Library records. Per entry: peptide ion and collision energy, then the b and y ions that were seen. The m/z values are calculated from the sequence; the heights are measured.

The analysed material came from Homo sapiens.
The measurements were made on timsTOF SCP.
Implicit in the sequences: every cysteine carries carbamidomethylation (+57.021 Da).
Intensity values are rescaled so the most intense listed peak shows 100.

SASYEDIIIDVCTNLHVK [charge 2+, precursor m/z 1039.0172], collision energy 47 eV
246.11 24 b3
383.24 55 y3
496.32 49 y4
538.21 56 b5
653.24 77 b6
711.41 62 y6
766.33 29 b7
871.45 26 y7
879.41 100 b8
1085.54 41 y9

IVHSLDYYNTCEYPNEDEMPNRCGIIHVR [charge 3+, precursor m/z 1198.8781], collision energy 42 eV
350.22 100 b3
437.25 75 b4
550.33 73 b5
665.36 64 b6
798.89 34 y13++
828.43 42 b7
991.49 25 b8

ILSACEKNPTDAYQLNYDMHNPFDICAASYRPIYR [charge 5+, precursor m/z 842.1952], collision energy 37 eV
227.18 63 b2
314.21 45 b3
477.76 45 y7++
548.32 33 y4
615.30 82 b11++
650.81 52 b12++
674.32 65 b6
685.36 26 y11++
732.35 55 b13++
802.41 45 b7
816.40 85 y13++
852.92 52 b15++
864.93 60 y14++
909.94 60 b16++
916.46 100 b8
990.48 40 y16++
991.47 24 b17++
1025.55 46 y8
1113.51 42 y18++
1114.50 11 b19++
1195.05 24 y19++

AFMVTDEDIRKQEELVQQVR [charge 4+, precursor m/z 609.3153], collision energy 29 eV
219.11 55 b2
350.15 40 b3
402.25 55 y3
449.22 22 b4
530.30 100 y4
629.37 23 y5
742.46 15 y6
763.44 38 y12++
871.50 24 y7
885.48 32 y14++
903.44 29 b15++
993.52 41 y16++

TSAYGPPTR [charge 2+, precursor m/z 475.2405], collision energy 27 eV
260.12 31 b3
276.17 33 y2
373.22 24 y3
470.27 100 y4
527.29 38 y5
690.36 60 y6
761.39 30 y7
848.43 20 y8

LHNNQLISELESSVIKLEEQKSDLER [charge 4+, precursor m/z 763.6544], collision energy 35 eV
251.15 60 b2
360.69 76 b6++
417.24 44 b7++
417.25 62 y3
479.24 64 b4
532.27 46 y4
607.29 98 b5
619.30 24 y5
687.86 100 y11++
689.85 95 b12++
720.38 48 b6
744.41 47 y12++
747.40 55 y6
793.94 60 y13++
833.46 55 b7
837.46 59 y14++
875.46 45 y7
903.49 38 b16++
920.49 31 b8
945.49 37 y16++
1002.04 29 y17++
1049.54 12 b9
1066.56 64 y18++

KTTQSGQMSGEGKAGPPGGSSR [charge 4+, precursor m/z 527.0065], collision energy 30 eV
262.15 20 y2
280.64 33 y6++
329.17 22 y7++
331.20 3 b3
349.18 12 y3
406.20 26 y4
457.25 44 y10++
459.26 15 b4
463.23 28 y5
475.22 20 b9++
485.76 20 y11++
546.29 19 b5
550.28 13 y12++
560.28 100 y6
578.79 77 y13++
603.31 22 b6
622.30 88 y14++
657.33 88 y7
687.83 21 y15++
696.33 17 b14++
714.35 49 y8
724.84 17 b15++
731.37 18 b7
785.39 34 y9
862.41 16 b8
913.48 13 y10
970.51 5 y11
1006.46 7 b10
1192.53 14 b12

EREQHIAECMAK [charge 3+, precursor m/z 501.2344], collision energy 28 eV
286.15 15 b2
340.66 100 b5++
349.19 13 y3
397.20 21 b6++
415.19 14 b3
432.72 14 b7++
480.23 34 y8++
497.24 27 b8++
509.22 21 y4
543.25 32 b4
544.25 17 y9++
577.26 20 b9++
638.26 7 y5
642.78 27 b10++
680.31 25 b5
709.30 21 y6
793.40 22 b6
822.38 16 y7
993.47 3 b8

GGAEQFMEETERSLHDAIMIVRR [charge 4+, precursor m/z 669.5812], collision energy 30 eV
315.13 55 b4
337.71 68 y5++
429.77 63 y7++
443.19 53 b5
543.37 49 y4
555.81 100 y9++
590.26 39 b6
674.41 64 y5
787.50 40 y6
858.53 13 y7

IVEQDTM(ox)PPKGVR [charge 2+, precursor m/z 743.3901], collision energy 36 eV
213.16 51 b2
331.21 62 y3
342.20 43 b3
459.30 77 y4
556.36 48 y5
585.29 40 b5
653.41 48 y6
800.44 100 y7
833.37 43 b7
901.49 9 y8

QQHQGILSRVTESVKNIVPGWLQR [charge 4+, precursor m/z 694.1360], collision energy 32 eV
257.12 21 b2
303.18 43 y2
378.71 57 y6++
394.18 41 b3
416.26 32 y3
428.25 41 y7++
602.34 26 y4
605.86 28 y10++
659.36 25 y5
689.37 51 b12++
732.88 24 b13++
756.42 100 y6
782.42 34 b14++
805.43 35 b7
855.48 14 y7
968.57 34 y8
1009.56 39 b18++
1082.61 15 y9

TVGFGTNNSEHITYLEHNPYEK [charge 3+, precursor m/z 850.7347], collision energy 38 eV
405.21 85 b4
439.22 100 y3
515.25 97 y8++
536.27 35 y4
647.31 63 y10++
650.31 64 y5
679.82 74 b13++
787.37 83 y6
916.42 29 y7
937.44 82 y15++
994.46 68 y16++
1029.50 68 y8
1073.50 26 y18++
1175.54 99 y20++